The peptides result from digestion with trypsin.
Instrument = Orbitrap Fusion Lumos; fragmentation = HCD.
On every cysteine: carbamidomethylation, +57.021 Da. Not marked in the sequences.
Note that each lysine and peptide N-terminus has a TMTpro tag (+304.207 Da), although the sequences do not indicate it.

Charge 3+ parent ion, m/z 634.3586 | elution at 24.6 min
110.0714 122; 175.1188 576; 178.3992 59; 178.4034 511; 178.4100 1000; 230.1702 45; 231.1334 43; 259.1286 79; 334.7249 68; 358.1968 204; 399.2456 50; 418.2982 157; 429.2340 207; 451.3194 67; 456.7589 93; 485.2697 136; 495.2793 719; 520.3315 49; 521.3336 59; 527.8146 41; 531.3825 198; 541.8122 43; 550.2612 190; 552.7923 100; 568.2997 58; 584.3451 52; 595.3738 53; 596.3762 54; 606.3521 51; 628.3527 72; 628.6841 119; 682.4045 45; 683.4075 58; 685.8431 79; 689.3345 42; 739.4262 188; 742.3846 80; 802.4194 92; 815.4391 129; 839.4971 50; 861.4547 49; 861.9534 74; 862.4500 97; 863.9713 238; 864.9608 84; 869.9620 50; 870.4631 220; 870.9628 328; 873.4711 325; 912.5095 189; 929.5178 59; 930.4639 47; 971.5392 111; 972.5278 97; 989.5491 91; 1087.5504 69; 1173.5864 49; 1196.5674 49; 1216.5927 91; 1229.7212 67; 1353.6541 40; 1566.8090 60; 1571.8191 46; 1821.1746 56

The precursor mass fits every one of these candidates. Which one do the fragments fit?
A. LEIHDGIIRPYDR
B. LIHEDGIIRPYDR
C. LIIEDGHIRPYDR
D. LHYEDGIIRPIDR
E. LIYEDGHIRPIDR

Chosen: B (LIHEDGIIRPYDR).

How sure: 0.99
Peak assignments: 110.07 = imm. H, 175.12 = y1, 334.72 = b3^2, 399.25 = b4^2, 418.30 = b1, 456.76 = b5^2, 485.27 = b6^2, 495.28 = y8^2, 531.38 = b2, 541.81 = b7^2, 550.26 = y4, 552.79 = y9^2, 628.35 = precursor-H2O^3, 628.68 = precursor-NH3^3, 685.84 = y11^2, 689.33 = y5-NH3, 742.38 = y12^2, 802.42 = y6-NH3, 863.97 = b12^2, 912.51 = b5, 971.54 = y8-H2O, 972.53 = y8-NH3, 989.55 = y8, 1087.55 = y9-NH3, 1216.59 = y10-NH3, 1353.65 = y11-NH3